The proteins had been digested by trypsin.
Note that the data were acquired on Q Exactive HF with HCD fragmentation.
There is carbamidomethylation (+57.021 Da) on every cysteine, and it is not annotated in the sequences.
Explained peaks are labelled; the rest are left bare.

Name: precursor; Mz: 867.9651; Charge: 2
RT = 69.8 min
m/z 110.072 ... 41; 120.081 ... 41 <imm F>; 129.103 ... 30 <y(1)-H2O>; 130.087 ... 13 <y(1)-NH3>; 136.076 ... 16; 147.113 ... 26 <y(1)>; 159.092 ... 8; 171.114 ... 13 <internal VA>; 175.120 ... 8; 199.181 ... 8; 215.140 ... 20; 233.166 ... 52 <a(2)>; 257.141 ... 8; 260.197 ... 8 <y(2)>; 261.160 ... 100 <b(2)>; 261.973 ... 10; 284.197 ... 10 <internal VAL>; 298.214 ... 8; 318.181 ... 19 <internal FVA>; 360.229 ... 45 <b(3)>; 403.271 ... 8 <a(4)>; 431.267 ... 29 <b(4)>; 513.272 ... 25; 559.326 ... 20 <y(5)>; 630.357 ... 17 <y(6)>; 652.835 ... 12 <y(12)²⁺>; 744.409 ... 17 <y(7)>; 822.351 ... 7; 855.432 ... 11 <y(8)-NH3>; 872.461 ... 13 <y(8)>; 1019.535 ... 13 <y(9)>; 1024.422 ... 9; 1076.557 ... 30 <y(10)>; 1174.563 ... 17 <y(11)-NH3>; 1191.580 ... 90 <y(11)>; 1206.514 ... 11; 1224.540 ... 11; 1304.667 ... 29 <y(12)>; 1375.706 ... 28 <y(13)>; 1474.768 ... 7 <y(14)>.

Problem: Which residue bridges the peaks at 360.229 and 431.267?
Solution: Between the peaks lies a gap of 71.038, matching alanine (A), for which the residue mass is 71.037.

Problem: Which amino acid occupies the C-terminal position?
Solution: Lysine, i.e. K.

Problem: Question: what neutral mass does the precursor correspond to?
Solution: 1733.916 Da [(m/z − 1.00728) × 2].

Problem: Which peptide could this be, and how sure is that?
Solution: LFVALN(+0.98)GFQNAGNQLK, very strong, 99%

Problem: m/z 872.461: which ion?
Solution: That peak, m/z 872.461, is y(8): the last 8 residues (QNAGNQLK), charge 1+.

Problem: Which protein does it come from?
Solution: Very long-chain specific acyl-CoA dehydrogenase, mitochondrial (acadvl, A0AB32TU96), residues 475 to 490.

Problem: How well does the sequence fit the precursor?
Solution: From the calculated m/z, 867.9623, an error of +3.2 ppm follows.